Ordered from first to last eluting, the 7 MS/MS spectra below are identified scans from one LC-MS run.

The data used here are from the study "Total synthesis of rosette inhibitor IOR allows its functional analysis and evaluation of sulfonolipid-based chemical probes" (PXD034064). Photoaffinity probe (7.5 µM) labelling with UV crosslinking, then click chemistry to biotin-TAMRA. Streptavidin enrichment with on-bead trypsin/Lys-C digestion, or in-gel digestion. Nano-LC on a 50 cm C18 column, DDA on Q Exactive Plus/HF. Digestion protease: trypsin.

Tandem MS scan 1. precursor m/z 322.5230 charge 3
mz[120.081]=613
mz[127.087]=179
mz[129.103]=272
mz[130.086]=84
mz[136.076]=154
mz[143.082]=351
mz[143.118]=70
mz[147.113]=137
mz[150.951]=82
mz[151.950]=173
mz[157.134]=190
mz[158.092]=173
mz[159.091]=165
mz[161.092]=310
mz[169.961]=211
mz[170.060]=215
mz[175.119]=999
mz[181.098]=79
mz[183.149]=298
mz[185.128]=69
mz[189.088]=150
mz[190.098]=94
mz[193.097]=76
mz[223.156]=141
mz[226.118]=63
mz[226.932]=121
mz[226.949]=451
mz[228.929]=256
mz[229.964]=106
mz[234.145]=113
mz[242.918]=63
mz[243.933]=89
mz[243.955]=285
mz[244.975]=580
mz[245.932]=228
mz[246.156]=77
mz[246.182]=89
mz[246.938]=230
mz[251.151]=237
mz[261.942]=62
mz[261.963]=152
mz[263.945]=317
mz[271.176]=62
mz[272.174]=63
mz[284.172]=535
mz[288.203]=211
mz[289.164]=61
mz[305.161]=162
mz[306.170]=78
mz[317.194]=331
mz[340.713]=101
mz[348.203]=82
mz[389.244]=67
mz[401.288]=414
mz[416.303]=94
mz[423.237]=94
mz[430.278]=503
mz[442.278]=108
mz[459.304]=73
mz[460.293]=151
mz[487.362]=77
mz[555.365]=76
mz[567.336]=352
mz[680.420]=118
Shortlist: {"STPLHLAAR": "99%"}
Ions assigned: [(158.092, "y(1)-NH3"), (161.092, "a(2)"), (175.119, "y(1)"), (189.088, "b(2)"), (246.156, "y(2)"), (284.172, "y(5) 2+"), (317.194, "y(3)"), (340.713, "y(6) 2+"), (348.203, "int PLH"), (389.244, "y(7) 2+"), (430.278, "y(4)"), (567.336, "y(5)"), (680.420, "y(6)")]

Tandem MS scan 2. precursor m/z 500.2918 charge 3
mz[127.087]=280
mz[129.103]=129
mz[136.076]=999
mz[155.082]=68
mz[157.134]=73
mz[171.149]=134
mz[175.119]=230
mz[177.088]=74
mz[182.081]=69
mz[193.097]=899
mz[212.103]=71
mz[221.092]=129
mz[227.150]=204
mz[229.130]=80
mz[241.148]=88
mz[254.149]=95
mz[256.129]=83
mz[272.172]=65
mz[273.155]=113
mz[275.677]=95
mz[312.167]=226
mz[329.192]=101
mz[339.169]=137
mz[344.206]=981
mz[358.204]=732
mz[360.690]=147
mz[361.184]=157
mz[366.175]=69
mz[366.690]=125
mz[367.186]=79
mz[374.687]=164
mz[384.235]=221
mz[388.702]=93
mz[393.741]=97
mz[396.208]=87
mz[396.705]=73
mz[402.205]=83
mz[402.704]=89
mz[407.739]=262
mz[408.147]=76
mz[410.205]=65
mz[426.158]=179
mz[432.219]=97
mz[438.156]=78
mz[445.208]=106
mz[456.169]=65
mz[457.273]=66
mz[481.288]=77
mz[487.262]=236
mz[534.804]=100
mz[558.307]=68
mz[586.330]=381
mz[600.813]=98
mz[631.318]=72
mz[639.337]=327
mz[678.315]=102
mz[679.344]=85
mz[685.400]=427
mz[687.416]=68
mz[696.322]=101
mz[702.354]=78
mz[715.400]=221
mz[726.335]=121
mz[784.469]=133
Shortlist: {"LRNPPHVVVGTPGR": "99%"}
Ions assigned: [(127.087, "b(2)-NH3 2+"), (175.119, "y(1)"), (241.148, "b(4) 2+"), (256.129, "int GTP"), (312.167, "y(3)-NH3"), (329.192, "y(3)"), (358.204, "b(6) 2+"), (384.235, "b(3)"), (407.739, "b(7) 2+"), (457.273, "b(8) 2+"), (481.288, "b(4)"), (487.262, "y(5)"), (586.330, "y(6)"), (685.400, "y(7)"), (715.400, "b(6)"), (784.469, "y(8)")]

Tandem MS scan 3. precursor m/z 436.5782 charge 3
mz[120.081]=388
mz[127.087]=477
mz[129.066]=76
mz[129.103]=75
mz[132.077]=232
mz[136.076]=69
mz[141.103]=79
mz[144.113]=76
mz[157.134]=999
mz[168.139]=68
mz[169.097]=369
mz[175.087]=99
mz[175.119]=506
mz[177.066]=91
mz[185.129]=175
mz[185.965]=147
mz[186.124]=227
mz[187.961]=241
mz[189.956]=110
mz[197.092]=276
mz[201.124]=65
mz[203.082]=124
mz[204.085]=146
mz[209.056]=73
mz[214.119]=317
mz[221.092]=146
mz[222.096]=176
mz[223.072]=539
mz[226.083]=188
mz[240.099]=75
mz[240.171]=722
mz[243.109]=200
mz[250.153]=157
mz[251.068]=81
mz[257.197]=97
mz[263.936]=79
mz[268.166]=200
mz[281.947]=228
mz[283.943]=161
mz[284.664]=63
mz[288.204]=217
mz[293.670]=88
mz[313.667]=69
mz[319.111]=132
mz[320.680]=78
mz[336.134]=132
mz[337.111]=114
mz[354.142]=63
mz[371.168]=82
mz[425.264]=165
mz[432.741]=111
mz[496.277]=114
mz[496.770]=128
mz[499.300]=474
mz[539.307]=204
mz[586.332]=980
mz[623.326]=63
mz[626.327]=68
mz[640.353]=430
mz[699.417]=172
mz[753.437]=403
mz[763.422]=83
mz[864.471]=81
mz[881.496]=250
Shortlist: {"ALNQQLTNHIR": "99%"}
Ions assigned: [(157.134, "a(2)"), (175.119, "y(1)"), (185.129, "b(2)"), (288.204, "y(2)"), (320.680, "y(5) 2+"), (371.168, "int NQQ"), (425.264, "y(3)"), (432.741, "y(7)-NH3 2+"), (496.277, "y(8)-H2O 2+"), (496.770, "y(8)-NH3 2+"), (539.307, "y(4)"), (623.326, "y(5)-NH3"), (640.353, "y(5)"), (753.437, "y(6)"), (864.471, "y(7)-NH3"), (881.496, "y(7)")]

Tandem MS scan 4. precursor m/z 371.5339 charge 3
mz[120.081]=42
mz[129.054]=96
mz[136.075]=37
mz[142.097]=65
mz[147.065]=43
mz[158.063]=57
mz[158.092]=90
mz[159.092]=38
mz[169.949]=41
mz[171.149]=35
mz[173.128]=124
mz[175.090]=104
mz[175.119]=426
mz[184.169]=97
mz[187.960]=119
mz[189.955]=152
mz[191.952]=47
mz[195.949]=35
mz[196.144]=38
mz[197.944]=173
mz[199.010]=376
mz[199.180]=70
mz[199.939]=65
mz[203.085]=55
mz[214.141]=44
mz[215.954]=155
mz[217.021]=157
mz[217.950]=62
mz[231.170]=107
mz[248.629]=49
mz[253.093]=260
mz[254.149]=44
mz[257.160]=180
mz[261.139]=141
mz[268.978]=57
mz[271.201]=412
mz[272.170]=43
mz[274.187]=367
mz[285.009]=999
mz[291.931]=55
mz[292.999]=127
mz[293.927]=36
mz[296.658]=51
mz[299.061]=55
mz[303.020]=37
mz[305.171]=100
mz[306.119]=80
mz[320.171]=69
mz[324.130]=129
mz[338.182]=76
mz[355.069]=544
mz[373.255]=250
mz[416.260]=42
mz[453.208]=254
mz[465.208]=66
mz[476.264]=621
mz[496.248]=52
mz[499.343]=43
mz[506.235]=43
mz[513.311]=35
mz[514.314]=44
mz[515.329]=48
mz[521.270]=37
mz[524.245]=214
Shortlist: {"SLHDAICVVR": "90%"}
Ions assigned: [(158.092, "y(1)-NH3"), (173.128, "a(2)"), (175.119, "y(1)"), (257.160, "y(2)-NH3"), (274.187, "y(2)"), (320.171, "b(3)-H2O"), (324.130, "int HDA"), (338.182, "b(3)"), (373.255, "y(3)"), (453.208, "b(4)"), (476.264, "y(4)"), (496.248, "a(5)"), (506.235, "b(5)-H2O"), (524.245, "b(5)")]

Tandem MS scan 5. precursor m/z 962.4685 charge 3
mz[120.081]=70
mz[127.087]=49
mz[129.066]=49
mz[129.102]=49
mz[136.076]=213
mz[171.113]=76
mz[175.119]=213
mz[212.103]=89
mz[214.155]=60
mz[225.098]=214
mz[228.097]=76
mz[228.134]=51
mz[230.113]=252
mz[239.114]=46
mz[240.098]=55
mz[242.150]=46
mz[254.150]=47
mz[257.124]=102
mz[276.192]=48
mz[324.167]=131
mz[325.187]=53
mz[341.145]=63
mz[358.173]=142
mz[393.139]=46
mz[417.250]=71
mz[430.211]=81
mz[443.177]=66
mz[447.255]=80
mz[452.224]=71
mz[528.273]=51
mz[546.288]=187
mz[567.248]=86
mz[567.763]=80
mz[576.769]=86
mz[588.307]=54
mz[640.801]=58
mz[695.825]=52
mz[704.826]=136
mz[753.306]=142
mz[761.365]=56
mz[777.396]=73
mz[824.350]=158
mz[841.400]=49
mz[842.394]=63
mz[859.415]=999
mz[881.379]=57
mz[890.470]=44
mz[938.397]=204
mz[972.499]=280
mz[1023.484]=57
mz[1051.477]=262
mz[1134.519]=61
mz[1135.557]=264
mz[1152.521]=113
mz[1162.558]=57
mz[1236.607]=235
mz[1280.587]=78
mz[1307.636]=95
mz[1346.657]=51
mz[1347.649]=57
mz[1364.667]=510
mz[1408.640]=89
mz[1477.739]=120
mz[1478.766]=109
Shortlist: {"SHVQDGEAGGITQQIGATYIPTDEIER": "99%"}
Ions assigned: [(129.066, "int AG"), (136.076, "imm(Y)"), (171.113, "int GI"), (175.119, "y(1)"), (212.103, "int TQ-H2O"), (214.155, "int QI-CO"), (225.098, "b(2)"), (228.134, "int VQ"), (230.113, "int TQ"), (242.150, "int QI"), (257.124, "int QQ"), (324.167, "b(3)"), (358.173, "int TQQ"), (417.250, "y(3)"), (430.211, "y(7) 2+"), (443.177, "int PTDE"), (452.224, "b(4)"), (528.273, "y(4)-H2O"), (546.288, "y(4)"), (567.248, "b(5)"), (567.763, "b(12)-H2O 2+"), (576.769, "b(12) 2+"), (640.801, "b(13) 2+"), (695.825, "b(14)-H2O 2+"), (704.826, "b(14) 2+"), (753.306, "b(7)"), (761.365, "b(15) 2+"), (824.350, "b(8)"), (841.400, "y(7)-H2O"), (842.394, "y(7)-NH3"), (859.415, "y(7)"), (881.379, "b(9)"), (938.397, "b(10)"), (972.499, "y(8)"), (1023.484, "a(11)"), (1051.477, "b(11)"), (1134.519, "b(12)-H2O"), (1135.557, "y(9)"), (1152.521, "b(12)"), (1236.607, "y(10)"), (1280.587, "b(13)"), (1307.636, "y(11)"), (1346.657, "y(12)-H2O"), (1347.649, "y(12)-NH3"), (1364.667, "y(12)"), (1408.640, "b(14)"), (1477.739, "y(13)")]

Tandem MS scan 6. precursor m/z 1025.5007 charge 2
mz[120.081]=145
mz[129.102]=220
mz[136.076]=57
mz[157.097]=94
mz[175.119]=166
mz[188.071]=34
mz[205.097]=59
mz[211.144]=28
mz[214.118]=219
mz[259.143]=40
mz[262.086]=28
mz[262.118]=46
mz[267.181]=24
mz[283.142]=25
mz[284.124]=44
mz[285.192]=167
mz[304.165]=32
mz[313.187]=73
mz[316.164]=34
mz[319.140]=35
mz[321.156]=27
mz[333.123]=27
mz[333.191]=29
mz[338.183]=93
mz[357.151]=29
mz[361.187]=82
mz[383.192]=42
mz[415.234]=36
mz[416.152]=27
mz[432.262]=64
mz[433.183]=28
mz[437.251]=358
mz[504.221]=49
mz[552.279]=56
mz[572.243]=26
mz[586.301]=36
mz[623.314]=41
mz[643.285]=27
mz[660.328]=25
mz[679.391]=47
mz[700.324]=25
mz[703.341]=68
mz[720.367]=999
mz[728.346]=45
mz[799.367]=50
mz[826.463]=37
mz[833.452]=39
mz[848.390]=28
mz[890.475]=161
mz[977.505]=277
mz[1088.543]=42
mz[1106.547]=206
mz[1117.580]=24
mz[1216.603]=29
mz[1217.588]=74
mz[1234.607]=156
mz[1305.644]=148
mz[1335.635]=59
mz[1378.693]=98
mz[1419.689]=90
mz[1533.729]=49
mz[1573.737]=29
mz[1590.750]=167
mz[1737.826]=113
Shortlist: {"GVGVFGNNAQESGIPADVYR": "99%"}
Ions assigned: [(120.081, "imm(F)"), (129.102, "a(2)"), (136.076, "imm(Y)"), (157.097, "b(2)"), (175.119, "y(1)"), (205.097, "int FG"), (211.144, "int IP"), (214.118, "b(3)"), (284.124, "int PAD"), (285.192, "a(4)"), (304.165, "int GVF"), (313.187, "b(4)"), (319.140, "int FGN"), (321.156, "y(2)-NH3"), (338.183, "y(2)"), (357.151, "int GNNA"), (361.187, "int GVFG"), (383.192, "int PADV"), (433.183, "int FGNN"), (437.251, "y(3)"), (552.279, "y(4)"), (623.314, "y(5)"), (703.341, "y(6)-NH3"), (720.367, "y(6)"), (799.367, "b(9)-NH3"), (833.452, "y(7)"), (890.475, "y(8)"), (977.505, "y(9)"), (1088.543, "y(10)-H2O"), (1106.547, "y(10)"), (1216.603, "y(11)-H2O"), (1217.588, "y(11)-NH3"), (1234.607, "y(11)"), (1305.644, "y(12)"), (1419.689, "y(13)"), (1533.729, "y(14)"), (1573.737, "y(15)-NH3"), (1590.750, "y(15)"), (1737.826, "y(16)")]

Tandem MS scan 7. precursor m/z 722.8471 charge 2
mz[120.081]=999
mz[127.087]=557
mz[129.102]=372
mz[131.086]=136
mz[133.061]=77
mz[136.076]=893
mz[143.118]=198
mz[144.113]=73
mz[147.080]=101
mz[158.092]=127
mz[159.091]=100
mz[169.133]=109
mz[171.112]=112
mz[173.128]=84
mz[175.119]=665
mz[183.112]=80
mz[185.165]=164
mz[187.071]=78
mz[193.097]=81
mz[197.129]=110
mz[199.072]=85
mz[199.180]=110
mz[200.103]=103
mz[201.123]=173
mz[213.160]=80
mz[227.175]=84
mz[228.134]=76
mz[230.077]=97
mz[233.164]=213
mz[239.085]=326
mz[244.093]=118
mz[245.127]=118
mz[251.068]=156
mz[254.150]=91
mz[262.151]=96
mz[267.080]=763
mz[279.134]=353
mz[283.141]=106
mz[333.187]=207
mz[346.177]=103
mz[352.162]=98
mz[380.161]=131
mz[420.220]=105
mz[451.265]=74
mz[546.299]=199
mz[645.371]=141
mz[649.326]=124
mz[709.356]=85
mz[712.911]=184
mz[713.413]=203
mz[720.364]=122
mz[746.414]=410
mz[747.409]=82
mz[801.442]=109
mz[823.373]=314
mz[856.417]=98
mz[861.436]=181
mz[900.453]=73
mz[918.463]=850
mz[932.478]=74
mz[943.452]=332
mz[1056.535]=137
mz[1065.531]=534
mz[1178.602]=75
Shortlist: {"YCLFGDTVNVASR": "90%"}
Ions assigned: [(120.081, "imm(F)"), (136.076, "imm(Y)"), (143.118, "int VA-CO"), (158.092, "y(1)-NH3"), (171.112, "int VA"), (173.128, "int TV-CO"), (175.119, "y(1)"), (183.112, "int TV-H2O"), (201.123, "int TV"), (239.085, "a(2)"), (245.127, "y(2)-NH3"), (262.151, "y(2)"), (267.080, "b(2)"), (333.187, "y(3)"), (380.161, "b(3)"), (546.299, "y(5)"), (645.371, "y(6)"), (746.414, "y(7)"), (861.436, "y(8)"), (900.453, "y(9)-H2O"), (918.463, "y(9)"), (1065.531, "y(10)")]